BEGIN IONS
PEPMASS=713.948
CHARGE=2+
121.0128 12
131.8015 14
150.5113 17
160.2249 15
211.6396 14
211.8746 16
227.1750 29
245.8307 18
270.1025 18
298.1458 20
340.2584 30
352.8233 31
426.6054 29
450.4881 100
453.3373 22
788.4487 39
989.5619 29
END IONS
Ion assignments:
m/z 788.4487: y7
m/z 227.1750: b2
m/z 340.2584: b3
Match: ILLVSIEGTQLLK
Probability: 0.90
Alternatives: none close
PTMs: none
Monoisotopic mass: 1425.8807 Da
Share of listed intensity explained: 22%
Backbone bonds with an ion: 3 of 12
Residues whose order the peaks leave open: V4-I6, E7-K13

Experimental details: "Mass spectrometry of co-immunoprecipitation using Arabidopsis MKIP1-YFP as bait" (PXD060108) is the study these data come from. Sample: Arabidopsis thaliana. Experimental condition: strain: Col-0; extract: anti-YFP co-immunoprecipitate. The digestion used trypsin. Run on Q Exactive. Where isotope peaks gave a fragment's charge, it was converted to its singly charged m/z.